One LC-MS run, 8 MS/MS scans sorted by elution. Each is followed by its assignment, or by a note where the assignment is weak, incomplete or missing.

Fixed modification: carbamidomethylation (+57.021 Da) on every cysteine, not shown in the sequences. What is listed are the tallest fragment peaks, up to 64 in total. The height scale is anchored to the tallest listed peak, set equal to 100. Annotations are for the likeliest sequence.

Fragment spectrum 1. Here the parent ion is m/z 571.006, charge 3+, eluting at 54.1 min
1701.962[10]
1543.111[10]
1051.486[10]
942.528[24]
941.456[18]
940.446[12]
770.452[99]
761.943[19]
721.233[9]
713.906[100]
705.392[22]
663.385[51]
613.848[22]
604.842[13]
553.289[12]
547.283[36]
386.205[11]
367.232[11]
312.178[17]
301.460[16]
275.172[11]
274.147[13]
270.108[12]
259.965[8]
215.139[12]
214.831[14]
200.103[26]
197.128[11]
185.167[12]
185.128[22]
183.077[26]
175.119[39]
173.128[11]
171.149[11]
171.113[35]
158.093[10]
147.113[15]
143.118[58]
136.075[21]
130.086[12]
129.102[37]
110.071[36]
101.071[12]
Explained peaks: 175.119 -> y1, 547.283 -> y5, 274.147 -> y5^2+, 942.528 -> y9, 613.848 -> y11^2+, 663.385 -> y12^2+, 713.906 -> y13^2+, 770.452 -> y14^2+, 171.113 -> b2, 158.093 -> y1-17, 604.842 -> y11-18^2+, 705.392 -> y13-17^2+, 761.943 -> y14-17^2+, 367.232 -> b4-18, 143.118 -> a2, 197.128 -> internal-IT-18, 215.139 -> internal-IT, 101.071 -> imm(Q)
Likeliest peptide: AVITVQRPGKIPTSSR with an M+1 precursor, 0.90
Calculated mass: 1708.9948 Da | Intensity explained: 60% | Bonds covered: 7 of 15 | Order not shown by the fragments: A1-V2, Q6-R7, P8-I11, P12-S15

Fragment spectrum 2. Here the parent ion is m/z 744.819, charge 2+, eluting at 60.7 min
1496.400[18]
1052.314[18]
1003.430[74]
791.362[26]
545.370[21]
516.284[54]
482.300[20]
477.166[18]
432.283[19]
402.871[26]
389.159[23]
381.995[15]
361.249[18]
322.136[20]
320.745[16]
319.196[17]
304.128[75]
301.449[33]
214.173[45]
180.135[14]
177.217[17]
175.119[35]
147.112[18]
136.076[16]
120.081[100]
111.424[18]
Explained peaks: 147.112 -> y1, 319.196 -> y3, 791.362 -> y8, 1003.430 -> y10, 322.136 -> b3, 304.128 -> b3-18, 120.081 -> imm(F), 136.076 -> imm(Y)
Likeliest peptide: SSFYPDGGDQDTAK with an M+1 precursor, 0.90
Calculated mass: 1486.6212 Da | Intensity explained: 45% | Bonds covered: 5 of 13 | Order not shown by the fragments: S1-F3, P5-D6, G7-D11, T12-A13

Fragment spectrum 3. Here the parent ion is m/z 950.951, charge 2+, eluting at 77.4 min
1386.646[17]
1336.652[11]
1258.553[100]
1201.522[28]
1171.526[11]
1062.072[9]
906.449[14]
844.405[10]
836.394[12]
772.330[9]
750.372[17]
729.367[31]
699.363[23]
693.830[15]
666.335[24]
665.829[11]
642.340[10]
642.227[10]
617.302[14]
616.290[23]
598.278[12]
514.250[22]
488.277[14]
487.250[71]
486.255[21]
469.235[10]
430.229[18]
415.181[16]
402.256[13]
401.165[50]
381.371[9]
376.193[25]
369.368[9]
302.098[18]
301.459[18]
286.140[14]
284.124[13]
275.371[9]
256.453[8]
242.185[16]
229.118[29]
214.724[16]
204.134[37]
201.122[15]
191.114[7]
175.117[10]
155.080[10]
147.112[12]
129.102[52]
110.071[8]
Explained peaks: 147.112 -> y1, 204.134 -> y2, 430.229 -> y4, 487.250 -> y5, 616.290 -> y6, 729.367 -> y7, 844.405 -> y8, 1201.522 -> y11, 1258.553 -> y12, 1386.646 -> y13, 693.830 -> y13^2+, 750.372 -> y14^2+, 836.394 -> y16^2+, 229.118 -> b2, 286.140 -> b3, 401.165 -> b4, 514.250 -> b5, 642.340 -> b6, 699.363 -> b7, 1171.526 -> b11, 129.102 -> y1-18, 469.235 -> y5-18, 598.278 -> y6-18, 201.122 -> a2, 486.255 -> a5, 155.080 -> internal-GP, 242.185 -> internal-LK, 284.124 -> internal-GPE, 302.098 -> internal-EGD, 415.181 -> internal-EGDL
Likeliest peptide: VEGDLKGPEMDIEGPEGK with an M+1 precursor, 0.99
Calculated mass: 1898.8932 Da | Intensity explained: 75% | Bonds covered: 13 of 17 | Order not shown by the fragments: V1-E2, P8-M10, P15-E16

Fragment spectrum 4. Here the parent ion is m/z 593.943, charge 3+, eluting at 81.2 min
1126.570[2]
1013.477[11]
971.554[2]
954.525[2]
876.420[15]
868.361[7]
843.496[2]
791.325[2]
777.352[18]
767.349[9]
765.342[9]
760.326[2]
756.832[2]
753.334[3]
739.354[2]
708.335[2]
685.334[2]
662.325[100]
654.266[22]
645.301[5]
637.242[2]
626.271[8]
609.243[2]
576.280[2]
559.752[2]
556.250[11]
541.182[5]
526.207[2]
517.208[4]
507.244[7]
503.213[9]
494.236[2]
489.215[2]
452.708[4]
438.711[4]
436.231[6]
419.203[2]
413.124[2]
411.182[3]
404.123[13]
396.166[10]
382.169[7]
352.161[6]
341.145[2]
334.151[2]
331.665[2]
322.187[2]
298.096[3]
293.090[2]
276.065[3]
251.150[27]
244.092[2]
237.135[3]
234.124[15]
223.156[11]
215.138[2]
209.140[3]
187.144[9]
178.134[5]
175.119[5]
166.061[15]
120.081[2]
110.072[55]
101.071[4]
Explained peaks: 175.119 -> y1, 322.187 -> y2, 436.231 -> y3, 662.325 -> y5, 331.665 -> y5^2+, 777.352 -> y6, 876.420 -> y7, 438.711 -> y7^2+, 1013.477 -> y8, 507.244 -> y8^2+, 1126.570 -> y9, 685.334 -> y11^2+, 765.342 -> y12^2+, 556.250 -> y13^3+, 251.150 -> b2, 411.182 -> b3, 526.207 -> b4, 654.266 -> b5, 767.349 -> b6, 452.708 -> b7^2+, 559.752 -> b9^2+, 419.203 -> y3-17, 645.301 -> y5-17, 760.326 -> y6-17, 756.832 -> y12-17^2+, 637.242 -> b5-17, 223.156 -> a2, 626.271 -> a5, 739.354 -> a6, 209.140 -> internal-HV-28, 237.135 -> internal-HV, 244.092 -> internal-DQ, 276.065 -> internal-CD, 298.096 -> internal-HC, 341.145 -> internal-PEN, 352.161 -> internal-HVD, 404.123 -> internal-CDQ, 413.124 -> internal-HCD, 494.236 -> internal-DQLH, 517.208 -> internal-CDQL, 541.182 -> internal-HCDQ, 101.071 -> imm(Q), 110.072 -> imm(H), 120.081 -> imm(F)
Likeliest peptide: LHCDQLHVDPENFR, 0.99
Calculated mass: 1778.8159 Da | Intensity explained: 80% | Bonds covered: 12 of 13 | Order not shown by the fragments: P10-E11

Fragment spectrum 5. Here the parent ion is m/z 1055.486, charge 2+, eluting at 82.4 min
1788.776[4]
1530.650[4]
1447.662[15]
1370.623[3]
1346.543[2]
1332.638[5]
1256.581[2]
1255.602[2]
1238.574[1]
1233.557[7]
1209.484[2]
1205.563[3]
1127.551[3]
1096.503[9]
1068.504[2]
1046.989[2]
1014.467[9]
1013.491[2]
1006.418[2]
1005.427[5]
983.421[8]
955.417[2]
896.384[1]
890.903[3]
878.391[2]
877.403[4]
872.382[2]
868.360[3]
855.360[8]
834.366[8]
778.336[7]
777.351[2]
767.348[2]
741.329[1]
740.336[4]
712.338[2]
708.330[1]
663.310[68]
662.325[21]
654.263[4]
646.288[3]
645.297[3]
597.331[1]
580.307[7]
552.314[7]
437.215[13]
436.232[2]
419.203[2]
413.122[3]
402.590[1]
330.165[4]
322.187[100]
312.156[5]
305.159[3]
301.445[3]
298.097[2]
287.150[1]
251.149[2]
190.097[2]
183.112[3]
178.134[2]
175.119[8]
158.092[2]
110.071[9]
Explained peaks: 175.119 -> y1, 322.187 -> y2, 437.215 -> y3, 663.310 -> y5, 778.336 -> y6, 877.403 -> y7, 1014.467 -> y8, 1127.551 -> y9, 1255.602 -> y10, 1370.623 -> y11, 1530.650 -> y12, 834.366 -> y13^2+, 890.903 -> y14^2+, 955.417 -> y15^2+, 330.165 -> b3, 580.307 -> b5, 740.336 -> b6, 855.360 -> b7, 983.421 -> b8, 1096.503 -> b9, 1233.557 -> b10, 1332.638 -> b11, 1447.662 -> b12, 1788.776 -> b15, 158.092 -> y1-17, 305.159 -> y2-17, 419.203 -> y3-18, 645.297 -> y5-18, 646.288 -> y5-17, 1238.574 -> y10-17, 183.112 -> b2-18, 312.156 -> b3-18, 552.314 -> a5, 712.338 -> a6, 1205.563 -> a10, 1046.989 -> p-17^2+, 251.149 -> internal-LH, 298.097 -> internal-HC, 413.122 -> internal-HCD, 110.071 -> imm(H)
Likeliest peptide: LSELHCDQLHVDPEN[+0.9840]FR, 0.99
Calculated mass: 2108.9586 Da | Intensity explained: 84% | Bonds covered: 14 of 16 | Order not shown by the fragments: L1-S2, P13-E14

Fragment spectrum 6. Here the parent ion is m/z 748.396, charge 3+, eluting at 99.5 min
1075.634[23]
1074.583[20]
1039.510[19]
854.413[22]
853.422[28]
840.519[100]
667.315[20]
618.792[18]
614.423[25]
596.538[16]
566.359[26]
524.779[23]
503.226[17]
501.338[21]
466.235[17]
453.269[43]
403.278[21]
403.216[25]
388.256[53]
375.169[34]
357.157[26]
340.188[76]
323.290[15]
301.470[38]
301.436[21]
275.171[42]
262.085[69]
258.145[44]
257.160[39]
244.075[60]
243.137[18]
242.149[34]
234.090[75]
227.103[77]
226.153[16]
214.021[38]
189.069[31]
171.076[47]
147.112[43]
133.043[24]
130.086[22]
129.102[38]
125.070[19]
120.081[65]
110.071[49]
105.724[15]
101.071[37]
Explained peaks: 147.112 -> y1, 275.171 -> y2, 388.256 -> y3, 501.338 -> y4, 614.423 -> y5, 840.519 -> y7, 262.085 -> b2, 375.169 -> b3, 503.226 -> b4, 129.102 -> y1-18, 130.086 -> y1-17, 257.160 -> y2-18, 258.145 -> y2-17, 244.075 -> b2-18, 357.157 -> b3-18, 618.792 -> b11-18^2+, 133.043 -> a1, 234.090 -> a2, 227.103 -> internal-PE, 242.149 -> internal-IQ, 340.188 -> internal-PEI, 453.269 -> internal-PEII, 101.071 -> imm(Q), 110.071 -> imm(H), 120.081 -> imm(F)
Likeliest peptide: CTIQVTHQAQSFPEIIIQK with an M+2 precursor, 0.98
Calculated mass: 2240.1623 Da | Intensity explained: 69% | Bonds covered: 9 of 18 | Order not shown by the fragments: C1-T2, V5-F12, P13-E14

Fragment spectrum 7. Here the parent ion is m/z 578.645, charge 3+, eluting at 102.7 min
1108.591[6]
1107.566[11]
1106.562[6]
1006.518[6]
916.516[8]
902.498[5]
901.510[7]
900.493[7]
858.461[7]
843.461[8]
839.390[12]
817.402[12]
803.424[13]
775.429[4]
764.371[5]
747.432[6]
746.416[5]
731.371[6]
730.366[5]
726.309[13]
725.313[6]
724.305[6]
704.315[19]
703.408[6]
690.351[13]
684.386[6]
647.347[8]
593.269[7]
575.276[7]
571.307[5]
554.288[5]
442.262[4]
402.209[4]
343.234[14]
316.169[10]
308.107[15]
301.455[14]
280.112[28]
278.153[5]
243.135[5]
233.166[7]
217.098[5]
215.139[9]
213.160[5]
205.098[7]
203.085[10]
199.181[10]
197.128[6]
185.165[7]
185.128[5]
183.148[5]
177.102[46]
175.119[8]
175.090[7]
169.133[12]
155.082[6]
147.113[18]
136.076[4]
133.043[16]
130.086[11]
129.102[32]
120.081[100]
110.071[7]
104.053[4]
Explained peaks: 147.113 -> y1, 575.276 -> y5, 704.315 -> y6, 817.402 -> y7, 690.351 -> b6, 803.424 -> b7, 916.516 -> b8, 129.102 -> y1-18, 130.086 -> y1-17, 316.169 -> b3-17, 571.307 -> b10-17^2+, 775.429 -> a7, 120.081 -> imm(F)
Likeliest peptide: KFGEDLLLLEDQNAK with an M+1 precursor, 0.90
Calculated mass: 1731.9043 Da | Intensity explained: 37% | Bonds covered: 6 of 14 | Order not shown by the fragments: K1-L6, D11-A14

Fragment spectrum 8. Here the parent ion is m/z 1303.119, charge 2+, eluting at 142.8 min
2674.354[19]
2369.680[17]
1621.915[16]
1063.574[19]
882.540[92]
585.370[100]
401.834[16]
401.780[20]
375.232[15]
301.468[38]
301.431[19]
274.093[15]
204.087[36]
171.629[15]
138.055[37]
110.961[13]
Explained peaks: 375.232 -> y3, 585.370 -> y5, 882.540 -> y8
Likeliest peptide: SITFDSAGTYTCEASMPTVPLLSR with an M+1 precursor, 0.60; something else, 0.40

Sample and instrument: Biological source: Sus scrofa domesticus. The digesting enzyme was trypsin. The instrument was Q Exactive HF, and the fragmentation method was HCD.